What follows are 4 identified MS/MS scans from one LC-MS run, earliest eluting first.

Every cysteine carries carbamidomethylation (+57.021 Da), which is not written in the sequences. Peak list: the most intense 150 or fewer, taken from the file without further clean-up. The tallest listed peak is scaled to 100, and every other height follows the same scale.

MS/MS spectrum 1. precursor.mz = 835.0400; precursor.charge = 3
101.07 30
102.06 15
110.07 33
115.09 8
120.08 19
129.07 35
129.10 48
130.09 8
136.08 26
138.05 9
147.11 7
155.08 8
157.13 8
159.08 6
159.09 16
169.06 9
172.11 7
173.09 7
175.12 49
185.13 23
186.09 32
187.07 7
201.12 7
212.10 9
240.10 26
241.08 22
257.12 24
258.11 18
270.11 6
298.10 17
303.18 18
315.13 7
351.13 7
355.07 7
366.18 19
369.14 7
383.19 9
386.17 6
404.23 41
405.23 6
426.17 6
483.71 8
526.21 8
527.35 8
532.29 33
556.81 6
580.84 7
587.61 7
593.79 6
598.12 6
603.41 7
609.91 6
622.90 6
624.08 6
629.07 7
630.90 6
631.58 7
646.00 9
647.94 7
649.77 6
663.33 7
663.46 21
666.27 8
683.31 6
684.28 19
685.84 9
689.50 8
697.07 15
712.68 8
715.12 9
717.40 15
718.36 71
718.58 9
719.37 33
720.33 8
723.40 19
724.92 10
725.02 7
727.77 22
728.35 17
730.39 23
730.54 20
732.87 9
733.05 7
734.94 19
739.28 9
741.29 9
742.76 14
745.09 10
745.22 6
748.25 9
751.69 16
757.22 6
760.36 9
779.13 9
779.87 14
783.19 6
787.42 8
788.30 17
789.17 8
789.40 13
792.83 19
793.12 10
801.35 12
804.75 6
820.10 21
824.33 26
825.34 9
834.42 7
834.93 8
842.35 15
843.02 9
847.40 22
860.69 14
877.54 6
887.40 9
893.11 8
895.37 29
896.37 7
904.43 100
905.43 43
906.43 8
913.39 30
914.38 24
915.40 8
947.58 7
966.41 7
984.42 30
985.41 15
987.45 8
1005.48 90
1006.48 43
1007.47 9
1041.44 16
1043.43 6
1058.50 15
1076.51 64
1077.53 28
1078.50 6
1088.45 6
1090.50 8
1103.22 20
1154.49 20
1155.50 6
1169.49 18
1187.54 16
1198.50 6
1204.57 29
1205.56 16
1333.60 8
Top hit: LDHCGTGTAAGQEQATGEWQTQR isolated at M+1 (confidence 0.90)
Assigned peaks: Q immonium = 101.07, E immonium = 102.06, H immonium = 110.07, AG internal = 129.07, TA-H2O internal = 155.08, GT internal = 159.08, W immonium = 159.09, GE-H2O internal = 169.06, TA internal = 173.09, y1 = 175.12, GQ internal = 186.09, GE internal = 187.07, a2 = 201.12, QE-H2O internal = 240.10, AGQ internal = 257.12, QE internal = 258.11, y2 = 303.18, GQE internal = 315.13, b3 = 366.18, QEQ internal = 386.17, y3 = 404.23, y3 isotope = 405.23, b10-H2O++ = 483.71, b4 = 526.21, y4 = 532.29, y10-H2O++ = 593.79, b13++ = 649.77, b6-H2O = 666.27, b6 = 684.28, y5 = 718.36, y5 isotope = 719.37, b7 = 741.29, b8-H2O = 824.33, b8-H2O isotope = 825.34, b8 = 842.35, y6 = 847.40, y7-NH3 = 887.40, b9-H2O = 895.37, b9-H2O isotope = 896.37, y7 = 904.43, y7 isotope = 905.43, y7 2nd isotope = 906.43, b9 = 913.39, b10-H2O = 966.41, b10 = 984.42, y8 = 1005.48, y8 isotope = 1006.48, b11 = 1041.44, y9-H2O = 1058.50, y9 = 1076.51, b12 = 1169.49, y10-NH3 = 1187.54, y10 = 1204.57, y11 = 1333.60

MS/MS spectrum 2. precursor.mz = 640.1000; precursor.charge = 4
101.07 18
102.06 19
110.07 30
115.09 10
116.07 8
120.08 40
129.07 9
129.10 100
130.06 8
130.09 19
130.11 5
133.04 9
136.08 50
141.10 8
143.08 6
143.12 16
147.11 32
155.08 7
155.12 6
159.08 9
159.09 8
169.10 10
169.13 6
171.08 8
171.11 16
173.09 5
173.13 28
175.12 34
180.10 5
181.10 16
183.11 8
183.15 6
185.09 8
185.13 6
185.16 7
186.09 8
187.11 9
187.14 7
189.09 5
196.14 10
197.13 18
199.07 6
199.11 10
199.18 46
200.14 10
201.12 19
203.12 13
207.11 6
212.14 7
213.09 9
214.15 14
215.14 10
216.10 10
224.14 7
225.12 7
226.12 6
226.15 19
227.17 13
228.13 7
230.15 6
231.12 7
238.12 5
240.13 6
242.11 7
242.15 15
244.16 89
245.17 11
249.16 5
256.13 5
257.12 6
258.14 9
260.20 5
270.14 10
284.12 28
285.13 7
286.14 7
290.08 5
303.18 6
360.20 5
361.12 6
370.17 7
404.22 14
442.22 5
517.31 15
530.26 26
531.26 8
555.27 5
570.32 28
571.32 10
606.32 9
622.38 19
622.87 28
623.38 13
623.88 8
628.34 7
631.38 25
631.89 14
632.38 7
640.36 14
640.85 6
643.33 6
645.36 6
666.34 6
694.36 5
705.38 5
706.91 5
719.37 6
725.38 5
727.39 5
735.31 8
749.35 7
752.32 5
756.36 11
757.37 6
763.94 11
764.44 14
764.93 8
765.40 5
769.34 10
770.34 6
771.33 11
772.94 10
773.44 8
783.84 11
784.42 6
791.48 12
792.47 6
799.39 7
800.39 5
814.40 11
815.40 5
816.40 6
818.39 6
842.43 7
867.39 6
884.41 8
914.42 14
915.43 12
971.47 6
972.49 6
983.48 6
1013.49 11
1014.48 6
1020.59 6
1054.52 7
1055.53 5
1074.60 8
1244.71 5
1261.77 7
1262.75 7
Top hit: QLTKPRPVILDPADPTGNLGGGDPK isolated at M+1 (confidence 0.90)
Assigned peaks: a1 = 101.07, y1-H2O = 129.10, y1-NH3 = 130.09, y1-H2O isotope = 130.11, y1 = 147.11, y3++ = 180.10, a2 = 214.15, b2-H2O = 224.14, b2-NH3 = 225.12, y2-H2O = 226.15, LGG internal = 228.13, PTG-H2O internal = 238.12, b2 = 242.15, y2 = 244.16, y2 isotope = 245.17, PTG internal = 256.13, DPA internal = 284.12, DPA internal isotope = 285.13, PTGN internal = 370.17, y6 = 530.26, y6 isotope = 531.26, y12-H2O++ = 555.27, b11-H2O++ = 622.38, b11-NH3++ = 622.87, b11-NH3++ isotope = 623.38, b11-NH3++ 2nd isotope = 623.88, b11++ = 631.38, b11++ isotope = 631.89, y7 = 643.33, b13-NH3++ = 706.91, y8 = 757.37, b14-H2O++ = 763.94, b14-NH3++ = 764.44, b14-NH3++ isotope = 764.93, b14++ = 772.94, y9 = 814.40, b11 = 1261.77

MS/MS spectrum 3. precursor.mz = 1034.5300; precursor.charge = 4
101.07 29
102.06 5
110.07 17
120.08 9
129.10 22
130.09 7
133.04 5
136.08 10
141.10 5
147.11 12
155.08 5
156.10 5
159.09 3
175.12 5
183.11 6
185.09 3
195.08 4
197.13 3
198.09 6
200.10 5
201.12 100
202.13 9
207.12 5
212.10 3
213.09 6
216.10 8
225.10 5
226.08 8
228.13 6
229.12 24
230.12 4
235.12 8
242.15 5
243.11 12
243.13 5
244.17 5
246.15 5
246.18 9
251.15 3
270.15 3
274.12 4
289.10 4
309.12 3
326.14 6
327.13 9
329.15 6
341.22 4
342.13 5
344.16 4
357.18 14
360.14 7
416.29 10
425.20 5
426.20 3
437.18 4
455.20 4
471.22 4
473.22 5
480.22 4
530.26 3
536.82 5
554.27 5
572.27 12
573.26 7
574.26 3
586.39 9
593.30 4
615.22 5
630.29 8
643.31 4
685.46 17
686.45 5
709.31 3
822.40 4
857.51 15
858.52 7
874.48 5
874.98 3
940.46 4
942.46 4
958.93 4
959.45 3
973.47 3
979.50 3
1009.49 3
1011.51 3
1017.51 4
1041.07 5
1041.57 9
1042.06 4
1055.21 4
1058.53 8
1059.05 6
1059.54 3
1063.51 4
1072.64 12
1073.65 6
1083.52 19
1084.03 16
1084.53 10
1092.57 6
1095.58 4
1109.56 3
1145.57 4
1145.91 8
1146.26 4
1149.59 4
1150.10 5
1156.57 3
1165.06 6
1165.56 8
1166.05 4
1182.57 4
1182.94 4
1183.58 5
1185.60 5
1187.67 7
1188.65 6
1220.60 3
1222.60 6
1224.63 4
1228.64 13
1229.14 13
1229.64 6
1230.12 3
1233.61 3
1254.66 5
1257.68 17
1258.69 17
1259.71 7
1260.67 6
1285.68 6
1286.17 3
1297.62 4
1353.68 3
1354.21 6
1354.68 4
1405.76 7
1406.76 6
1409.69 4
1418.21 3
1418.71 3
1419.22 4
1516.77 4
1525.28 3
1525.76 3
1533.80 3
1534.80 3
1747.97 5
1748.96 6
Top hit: DIQNTQCLLNVEHLSAGCPHVTLQFADSKGDVGLGLVK isolated at M+1 (confidence 0.85)
Assigned peaks: Q immonium = 101.07, E immonium = 102.06, H immonium = 110.07, F immonium = 120.08, y1-H2O = 129.10, y1-NH3 = 130.09, C(cam) immonium = 133.04, y1 = 147.11, NT-H2O internal = 198.09, a2 = 201.12, a2 isotope = 202.13, PH-CO internal = 207.12, TQ-H2O internal = 212.10, NT internal = 216.10, LN internal = 228.13, b2 = 229.12, TQ internal = 230.12, PH internal = 235.12, IQ internal = 242.15, QN internal = 243.11, y2 = 246.18, HL internal = 251.15, CL internal = 274.12, QC internal = 289.10, QNT-H2O internal = 326.14, GDVG internal = 329.15, LLN internal = 341.22, QNT internal = 344.16, b3 = 357.18, y4 = 416.29, b4 = 471.22, NVEH internal = 480.22, y11++ = 536.82, b5 = 572.27, y6 = 586.39, y7 = 685.46, y9 = 857.51, y9 isotope = 858.52, y17++ = 874.48, b25+++ = 959.45, y20++ = 1041.07, y20++ isotope = 1041.57, y11 = 1072.64, y11 isotope = 1073.65, y32+++ = 1145.57, y32+++ isotope = 1145.91, y32+++ 2nd isotope = 1146.26, y22++ = 1149.59, y22++ isotope = 1150.10, b10-H2O = 1182.57, b32+++ = 1183.58, y12 = 1187.67, y24++ = 1228.64, y24++ isotope = 1229.14, y24++ 2nd isotope = 1229.64, y13 = 1258.69, y26++ = 1353.68, y14 = 1405.76, y14 isotope = 1406.76, y27-NH3++ = 1409.69, y27++ = 1418.21, y27++ isotope = 1418.71, y27++ 2nd isotope = 1419.22, y15-NH3 = 1516.77, y15 = 1533.80, y15 isotope = 1534.80, y17 = 1747.97

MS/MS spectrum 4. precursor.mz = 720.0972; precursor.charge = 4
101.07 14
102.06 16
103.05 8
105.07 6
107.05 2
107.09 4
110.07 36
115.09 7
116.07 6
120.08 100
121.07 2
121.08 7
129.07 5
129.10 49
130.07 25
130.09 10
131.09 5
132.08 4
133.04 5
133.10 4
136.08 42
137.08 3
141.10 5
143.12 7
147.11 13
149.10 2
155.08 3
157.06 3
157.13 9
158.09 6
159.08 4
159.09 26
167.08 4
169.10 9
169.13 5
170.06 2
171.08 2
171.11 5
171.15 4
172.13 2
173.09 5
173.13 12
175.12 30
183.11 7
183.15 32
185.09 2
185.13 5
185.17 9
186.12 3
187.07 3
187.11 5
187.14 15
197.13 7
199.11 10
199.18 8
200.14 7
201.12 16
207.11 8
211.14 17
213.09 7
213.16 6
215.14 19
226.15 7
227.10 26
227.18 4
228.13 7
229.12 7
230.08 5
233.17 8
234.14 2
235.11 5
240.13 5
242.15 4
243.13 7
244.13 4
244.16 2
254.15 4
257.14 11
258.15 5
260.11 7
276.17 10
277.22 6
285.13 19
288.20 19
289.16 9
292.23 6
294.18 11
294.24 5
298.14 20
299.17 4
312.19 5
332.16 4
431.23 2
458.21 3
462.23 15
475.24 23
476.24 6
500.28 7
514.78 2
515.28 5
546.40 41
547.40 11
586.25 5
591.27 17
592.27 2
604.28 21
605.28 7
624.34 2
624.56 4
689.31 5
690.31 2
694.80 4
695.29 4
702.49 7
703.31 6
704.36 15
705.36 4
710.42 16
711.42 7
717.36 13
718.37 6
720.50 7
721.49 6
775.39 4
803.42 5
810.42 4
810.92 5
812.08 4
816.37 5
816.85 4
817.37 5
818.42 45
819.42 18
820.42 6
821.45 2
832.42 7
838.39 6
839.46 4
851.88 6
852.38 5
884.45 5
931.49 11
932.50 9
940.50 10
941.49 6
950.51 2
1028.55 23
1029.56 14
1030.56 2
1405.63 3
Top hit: HFWDGKEYDNLPEAFPITLEWGGR (confidence 0.99)
Assigned peaks: E immonium = 102.06, H immonium = 110.07, F immonium = 120.08, F immonium isotope = 121.08, Y immonium = 136.08, Y immonium isotope = 137.08, y1-NH3 = 158.09, W immonium = 159.09, y1 = 175.12, b3-H2O++ = 227.10, a2 = 257.14, b2 = 285.13, y3 = 289.16, PIT-H2O internal = 294.18, PEA internal = 298.14, PIT internal = 312.19, y4-NH3 = 458.21, y4 = 475.24, y4 isotope = 476.24, y9++ = 514.78, b4 = 586.25, y5 = 604.28, y5 isotope = 605.28, b11-NH3++ = 694.80, b11++ = 703.31, y6 = 717.36, y6 isotope = 718.37, b13++ = 816.37, y7 = 818.42, y7 isotope = 819.42, y7 2nd isotope = 820.42, b14++ = 851.88, b14++ isotope = 852.38, y8 = 931.49, y8 isotope = 932.50, y9 = 1028.55, y9 isotope = 1029.56, y9 2nd isotope = 1030.56, b11 = 1405.63

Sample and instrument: The analysed material came from Homo sapiens. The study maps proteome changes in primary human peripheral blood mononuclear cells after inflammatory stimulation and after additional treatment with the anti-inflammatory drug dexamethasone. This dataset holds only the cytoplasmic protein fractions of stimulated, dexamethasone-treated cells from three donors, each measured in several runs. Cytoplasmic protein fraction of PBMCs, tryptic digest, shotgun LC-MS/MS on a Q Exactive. Experimental condition: material: peripheral blood mononuclear cells; treatment: inflammatory stimulation plus dexamethasone; extract: cytoplasmic proteins. Protease: trypsin. Precursor fragmentation: HCD.